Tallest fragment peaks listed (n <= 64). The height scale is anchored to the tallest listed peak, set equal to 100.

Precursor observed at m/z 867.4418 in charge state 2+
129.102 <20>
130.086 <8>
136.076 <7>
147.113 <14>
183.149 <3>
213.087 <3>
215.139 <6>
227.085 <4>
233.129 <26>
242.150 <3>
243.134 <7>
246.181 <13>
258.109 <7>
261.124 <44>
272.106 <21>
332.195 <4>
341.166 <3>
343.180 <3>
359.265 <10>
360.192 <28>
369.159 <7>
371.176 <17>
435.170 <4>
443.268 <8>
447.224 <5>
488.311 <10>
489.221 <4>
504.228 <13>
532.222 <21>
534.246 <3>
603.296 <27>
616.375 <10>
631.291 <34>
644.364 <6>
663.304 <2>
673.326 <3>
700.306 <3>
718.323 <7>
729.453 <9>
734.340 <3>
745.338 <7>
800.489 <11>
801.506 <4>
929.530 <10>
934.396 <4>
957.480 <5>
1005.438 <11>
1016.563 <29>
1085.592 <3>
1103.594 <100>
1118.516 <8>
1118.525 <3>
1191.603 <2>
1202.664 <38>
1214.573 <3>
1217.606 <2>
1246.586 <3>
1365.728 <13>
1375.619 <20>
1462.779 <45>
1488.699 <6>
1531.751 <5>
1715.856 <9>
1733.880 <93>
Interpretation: C(+39.99)KPYVSSEALQELVK (confidence 0.75) / something else (confidence 0.25)
Labelled peaks:
129.102 <20> "y1-H2O"
130.086 <8> "y1-NH3"
136.076 <7> "immonium Y"
147.113 <14> "y1"
183.149 <3> "?"
213.087 <3> "?"
215.139 <6> "int(EL-CO)"
227.085 <4> "?"
233.129 <26> "int(PY-CO)"
242.150 <3> "int(LQ)"
243.134 <7> "int(EL)"
246.181 <13> "y2"
258.109 <7> "int(QE)"
261.124 <44> "int(PY)"
272.106 <21> "b2"
332.195 <4> "?"
341.166 <3> "a3"
343.180 <3> "?"
359.265 <10> "y3"
360.192 <28> "int(PYV)"
369.159 <7> "b3"
371.176 <17> "?"
435.170 <4> "?"
443.268 <8> "?"
447.224 <5> "int(PYVS)"
488.311 <10> "y4"
489.221 <4> "?"
504.228 <13> "a4"
532.222 <21> "b4"
534.246 <3> "?"
603.296 <27> "a5"
616.375 <10> "?"
631.291 <34> "b5"
644.364 <6> "?"
663.304 <2> "?"
673.326 <3> "?"
700.306 <3> "b6-H2O"
718.323 <7> "b6"
729.453 <9> "y6"
734.340 <3> "?"
745.338 <7> "?"
800.489 <11> "y7"
801.506 <4> "?"
929.530 <10> "y8"
934.396 <4> "b8"
957.480 <5> "?"
1005.438 <11> "b9"
1016.563 <29> "y9"
1085.592 <3> "y10-H2O"
1103.594 <100> "y10"
1118.516 <8> "b10"
1118.525 <3> "?"
1191.603 <2> "?"
1202.664 <38> "y11"
1214.573 <3> "?"
1217.606 <2> "?"
1246.586 <3> "b11"
1365.728 <13> "y12"
1375.619 <20> "b12"
1462.779 <45> "y13"
1488.699 <6> "b13"
1531.751 <5> "?"
1715.856 <9> "?"
1733.880 <93> "p"

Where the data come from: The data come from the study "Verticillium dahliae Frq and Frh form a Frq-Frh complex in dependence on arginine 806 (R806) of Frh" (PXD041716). organism=Verticillium dahliae JR2. Sample details: strain: JR2; material: mycelium; medium: simulated xylem medium; time: 2 days; extract: GFP pull-down eluate. Proteins were subjected to digestion with trypsin. Note that the instrument was Q Exactive HF. These are deconvoluted peaks, so an ion of higher charge, the precursor included, can appear at its 1+ m/z.